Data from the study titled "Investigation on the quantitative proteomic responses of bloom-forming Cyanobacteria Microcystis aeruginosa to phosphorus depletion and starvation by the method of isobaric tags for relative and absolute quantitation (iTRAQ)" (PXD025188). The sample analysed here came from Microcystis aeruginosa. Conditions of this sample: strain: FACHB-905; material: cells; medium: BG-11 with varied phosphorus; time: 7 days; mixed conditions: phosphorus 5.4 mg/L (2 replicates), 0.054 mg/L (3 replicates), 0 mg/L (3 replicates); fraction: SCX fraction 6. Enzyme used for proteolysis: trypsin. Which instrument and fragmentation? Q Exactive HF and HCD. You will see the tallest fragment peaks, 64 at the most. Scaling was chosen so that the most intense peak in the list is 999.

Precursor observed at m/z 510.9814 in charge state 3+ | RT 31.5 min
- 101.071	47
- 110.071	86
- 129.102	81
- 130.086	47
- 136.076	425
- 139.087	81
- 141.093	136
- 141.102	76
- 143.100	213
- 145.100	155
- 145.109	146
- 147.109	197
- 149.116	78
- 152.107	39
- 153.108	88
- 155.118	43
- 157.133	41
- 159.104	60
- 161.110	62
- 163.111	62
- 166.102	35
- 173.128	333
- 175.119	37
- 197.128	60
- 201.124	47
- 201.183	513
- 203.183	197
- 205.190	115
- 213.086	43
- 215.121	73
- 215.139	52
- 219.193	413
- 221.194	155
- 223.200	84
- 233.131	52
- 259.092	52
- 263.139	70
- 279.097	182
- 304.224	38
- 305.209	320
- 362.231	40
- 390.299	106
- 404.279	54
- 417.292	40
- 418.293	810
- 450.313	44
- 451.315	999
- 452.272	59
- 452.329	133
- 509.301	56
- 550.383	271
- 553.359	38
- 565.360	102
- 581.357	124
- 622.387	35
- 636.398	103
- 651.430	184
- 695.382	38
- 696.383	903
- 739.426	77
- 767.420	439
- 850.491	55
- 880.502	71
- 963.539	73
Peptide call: [iTRAQ8plex]-IYN[Deamidated]ALTVK[iTRAQ8plex] [0.99]
PTMs: an iTRAQ 8-plex tag on the N-terminus, deamidation on N3 and an iTRAQ 8-plex tag on K8
Elemental formula: C57[13C]14H119N15[15N]2O19
Mass error: -3.6 ppm
Share of listed intensity explained: 56%
Bond coverage: 7 of 7
Protein match: ATP synthase subunit beta (atpD, B0JFM7)
Location: 32-39
Residues whose order the peaks leave open: none
Annotation:
- 101.071	47 (?)
- 110.071	86 (?)
- 129.102	81 (?)
- 130.086	47 (?)
- 136.076	425 (Imm-Y)
- 139.087	81 (?)
- 141.093	136 (?)
- 141.102	76 (?)
- 143.100	213 (?)
- 145.100	155 (?)
- 145.109	146 (?)
- 147.109	197 (?)
- 149.116	78 (?)
- 152.107	39 (?)
- 153.108	88 (?)
- 155.118	43 (?)
- 157.133	41 (?)
- 159.104	60 (?)
- 161.110	62 (?)
- 163.111	62 (?)
- 166.102	35 (?)
- 173.128	333 (internal-TV-CO)
- 175.119	37 (?)
- 197.128	60 (internal-LT-H2O)
- 201.124	47 (internal-TV)
- 201.183	513 (?)
- 203.183	197 (?)
- 205.190	115 (?)
- 213.086	43 (?)
- 215.121	73 (?)
- 215.139	52 (internal-LT)
- 219.193	413 (?)
- 221.194	155 (?)
- 223.200	84 (?)
- 233.131	52 (?)
- 259.092	52 (?)
- 263.139	70 (?)
- 279.097	182 (internal-YN[Deamidated])
- 304.224	38 (?)
- 305.209	320 (cleaved tag)
- 362.231	40 (?)
- 390.299	106 (a1)
- 404.279	54 (?)
- 417.292	40 (?)
- 418.293	810 (b1)
- 450.313	44 (?)
- 451.315	999 (y1)
- 452.272	59 (?)
- 452.329	133 (?)
- 509.301	56 (?)
- 550.383	271 (y2)
- 553.359	38 (a2)
- 565.360	102 (?)
- 581.357	124 (b2)
- 622.387	35 (?)
- 636.398	103 (?)
- 651.430	184 (y3)
- 695.382	38 (?)
- 696.383	903 (b3)
- 739.426	77 (a4)
- 767.420	439 (b4)
- 850.491	55 (?)
- 880.502	71 (b5)
- 963.539	73 (b6-H2O)